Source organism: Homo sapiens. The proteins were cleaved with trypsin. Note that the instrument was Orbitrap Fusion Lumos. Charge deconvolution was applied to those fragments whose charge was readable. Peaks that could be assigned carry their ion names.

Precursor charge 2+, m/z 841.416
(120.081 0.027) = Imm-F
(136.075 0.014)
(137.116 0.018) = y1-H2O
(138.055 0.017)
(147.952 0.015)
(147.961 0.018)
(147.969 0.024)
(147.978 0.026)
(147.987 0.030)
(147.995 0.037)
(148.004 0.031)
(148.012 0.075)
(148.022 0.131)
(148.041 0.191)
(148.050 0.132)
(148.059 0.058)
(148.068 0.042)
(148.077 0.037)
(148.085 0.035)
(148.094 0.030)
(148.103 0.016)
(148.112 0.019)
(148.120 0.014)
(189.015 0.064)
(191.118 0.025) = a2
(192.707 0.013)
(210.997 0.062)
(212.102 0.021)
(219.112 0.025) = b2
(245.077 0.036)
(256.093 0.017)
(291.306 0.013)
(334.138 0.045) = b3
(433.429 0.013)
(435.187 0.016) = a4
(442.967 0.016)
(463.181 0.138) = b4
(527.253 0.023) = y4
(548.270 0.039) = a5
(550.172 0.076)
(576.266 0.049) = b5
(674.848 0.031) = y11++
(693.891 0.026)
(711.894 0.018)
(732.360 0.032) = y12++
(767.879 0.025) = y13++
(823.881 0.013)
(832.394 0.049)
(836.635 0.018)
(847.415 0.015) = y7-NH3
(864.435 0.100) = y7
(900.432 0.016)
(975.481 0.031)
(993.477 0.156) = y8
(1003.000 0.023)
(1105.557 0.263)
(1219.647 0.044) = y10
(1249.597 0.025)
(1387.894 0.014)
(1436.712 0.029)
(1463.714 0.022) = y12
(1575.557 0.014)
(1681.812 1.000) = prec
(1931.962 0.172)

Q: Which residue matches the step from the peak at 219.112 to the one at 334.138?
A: A gap of 115.026 fits aspartate (D), residue mass 115.027.

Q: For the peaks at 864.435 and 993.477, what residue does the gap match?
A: The spacing comes out at 129.042. That corresponds to glutamate (E), residue mass 129.043.

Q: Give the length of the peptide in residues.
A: A total of 14 residues.

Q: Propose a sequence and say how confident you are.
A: FADEILESNK(+8.01)ENEK(+8.01)
ID confidence: 99%